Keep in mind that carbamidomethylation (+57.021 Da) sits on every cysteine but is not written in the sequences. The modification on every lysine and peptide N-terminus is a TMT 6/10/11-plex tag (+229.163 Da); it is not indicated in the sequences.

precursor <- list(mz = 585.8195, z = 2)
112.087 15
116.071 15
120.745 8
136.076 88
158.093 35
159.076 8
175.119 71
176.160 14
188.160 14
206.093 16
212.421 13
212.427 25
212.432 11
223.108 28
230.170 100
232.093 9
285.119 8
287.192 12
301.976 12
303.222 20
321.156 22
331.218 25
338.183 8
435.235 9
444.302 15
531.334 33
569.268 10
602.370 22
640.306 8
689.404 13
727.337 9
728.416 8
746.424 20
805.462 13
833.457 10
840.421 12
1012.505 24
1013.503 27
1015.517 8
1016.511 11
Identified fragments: 112.087 -> R-NH3 immonium, 136.076 -> Y immonium, 158.093 -> y1-NH3, 159.076 -> int. SA, 175.119 -> y1, 230.170 -> tag ion, 232.093 -> int. SGS, 303.222 -> a1, 321.156 -> y2-NH3, 331.218 -> b1, 338.183 -> y2, 444.302 -> b2, 531.334 -> b3, 569.268 -> y5, 602.370 -> b4, 640.306 -> y6, 689.404 -> b5, 727.337 -> y7, 728.416 -> b6-H2O, 746.424 -> b6, 805.462 -> a7, 833.457 -> b7, 840.421 -> y8
Potential peptides:
* TLSASGSYR: secure, 99%
Molecular formula: C47[13C]4H84N13[15N]O17
Monoisotopic mass: 1169.6243 Da
Error: +0.1 ppm
Explained intensity: 69%
Bond coverage: 8 of 8
Observed mass: 1169.624 Da

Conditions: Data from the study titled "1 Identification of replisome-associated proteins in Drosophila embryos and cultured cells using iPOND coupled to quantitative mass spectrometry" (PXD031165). In terms of species, the sample is from Drosophila melanogaster. Recorded for this sample: material: whole embryos; time: 3-5 h after egg laying (post-MZT); extract: iPOND streptavidin pull-down of EdU-labelled nascent chromatin; multiplexed conditions: EdU pulse and thymidine chase replicates. enzyme=trypsin. Ions fragmented via HCD.